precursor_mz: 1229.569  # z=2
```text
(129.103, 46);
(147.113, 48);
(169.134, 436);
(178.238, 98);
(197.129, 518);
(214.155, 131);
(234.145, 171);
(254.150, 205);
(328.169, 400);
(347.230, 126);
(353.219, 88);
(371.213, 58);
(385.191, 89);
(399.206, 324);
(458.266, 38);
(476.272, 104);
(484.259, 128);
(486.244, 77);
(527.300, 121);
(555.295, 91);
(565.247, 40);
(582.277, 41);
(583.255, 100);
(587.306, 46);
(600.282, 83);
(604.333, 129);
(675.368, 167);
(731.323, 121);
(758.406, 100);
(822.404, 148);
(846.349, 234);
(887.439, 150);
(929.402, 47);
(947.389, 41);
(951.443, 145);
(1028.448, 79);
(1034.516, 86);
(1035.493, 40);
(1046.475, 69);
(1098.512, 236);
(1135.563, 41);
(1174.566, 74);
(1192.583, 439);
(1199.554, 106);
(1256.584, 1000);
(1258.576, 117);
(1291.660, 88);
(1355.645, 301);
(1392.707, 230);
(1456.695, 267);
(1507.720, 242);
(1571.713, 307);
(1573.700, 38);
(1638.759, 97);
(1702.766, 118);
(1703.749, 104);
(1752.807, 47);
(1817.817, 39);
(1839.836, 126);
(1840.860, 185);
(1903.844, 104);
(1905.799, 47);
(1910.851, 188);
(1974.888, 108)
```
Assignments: 147.113 = y1, 234.145 = y2, 347.230 = y3, 476.272 = y4, 604.333 = y5, 675.368 = y6, 822.404 = y7, 951.443 = y8, 1098.512 = y9, 1199.554 = y10, 1256.584 = y11, 1355.645 = y12, 1456.695 = y13, 1571.713 = y14, 1702.766 = y15, 1903.844 = y17, 1974.888 = y18, 254.150 = b3, 353.219 = b4, 484.259 = b5, 555.295 = b6, 458.266 = y4-18, 587.306 = y5-17, 758.406 = y7-64, 1034.516 = y9-64, 1135.563 = y10-64, 1192.583 = y11-64, 1291.660 = y12-64, 1392.707 = y13-64, 1507.720 = y14-64, 1638.759 = y15-64, 1752.807 = y16-64, 1839.836 = y17-64, 129.103 = a2, 527.300 = a6, 169.134 = int VP-28, 197.129 = int VP, 328.169 = int PVM, 399.206 = int PVMA, 600.282 = int PVMASN
Putative peptide: GVPVMASNMDTVGTFEM(ox)AQELSK - 99%
PTMs: oxidation on M17 | Formula: C103H168N26O37S3 | Theoretical neutral mass: 2457.1226 Da | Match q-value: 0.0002 | Protein's organism: Trichoplusia ni | Observed mass: 2457.123 Da

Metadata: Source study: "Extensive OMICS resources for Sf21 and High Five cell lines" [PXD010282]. Species listed for the study: Spodoptera frugiperda and Trichoplusia ni. The sample: strain: High Five; material: cells; extract: tryptic peptides, high pH reversed-phase prefractionated; method: MaxQuant Andromeda peak list, HCD FTMS. Peptides were produced with trypsin as the protease. Fragment m/z values are singly charged equivalents where a charge could be assigned, and as recorded otherwise.